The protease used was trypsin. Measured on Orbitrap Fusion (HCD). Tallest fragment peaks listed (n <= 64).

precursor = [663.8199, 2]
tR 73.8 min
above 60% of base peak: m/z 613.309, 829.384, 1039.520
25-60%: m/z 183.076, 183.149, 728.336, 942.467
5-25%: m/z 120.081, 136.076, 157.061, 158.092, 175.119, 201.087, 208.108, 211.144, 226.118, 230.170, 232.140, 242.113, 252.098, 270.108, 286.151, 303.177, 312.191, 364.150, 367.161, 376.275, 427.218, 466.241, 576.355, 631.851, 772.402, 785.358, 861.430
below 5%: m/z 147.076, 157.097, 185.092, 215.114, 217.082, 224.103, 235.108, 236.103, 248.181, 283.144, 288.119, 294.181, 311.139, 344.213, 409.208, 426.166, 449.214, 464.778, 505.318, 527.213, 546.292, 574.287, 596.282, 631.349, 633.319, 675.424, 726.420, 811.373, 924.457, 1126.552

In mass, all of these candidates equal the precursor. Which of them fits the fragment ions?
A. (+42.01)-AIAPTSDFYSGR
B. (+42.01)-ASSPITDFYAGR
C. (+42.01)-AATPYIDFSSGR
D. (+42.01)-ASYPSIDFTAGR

(+42.01)-ASSPITDFYAGR, option B. Matched fragment ions of the b and y series: 2 for A, 12 for B, 3 for C and 6 for D.

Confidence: almost certain
Peak assignments:
175.119  y1
232.140  y2
303.177  y3
466.241  y4
613.309  y5
728.336  y6
829.384  y7
942.467  y8
1039.520  y9
1126.552  y10
201.087  b2
288.119  b3
158.092  y1-NH3
215.114  y2-NH3
286.151  y3-NH3
449.214  y4-NH3
596.282  y5-NH3
811.373  y7-H2O
924.457  y8-H2O
183.076  b2-H2O
270.108  b3-H2O
367.161  b4-H2O
157.097  internal SP-CO
183.149  internal PI-CO
185.092  internal SP
211.144  internal PI
217.082  internal TD
235.108  internal YA
283.144  internal FY-CO
294.181  internal PIT-H2O
311.139  internal FY
312.191  internal PIT
364.150  internal TDF
426.166  internal DFY
427.218  internal PITD
527.213  internal TDFY
574.287  internal PITDF
120.081  imm. F
136.076  imm. Y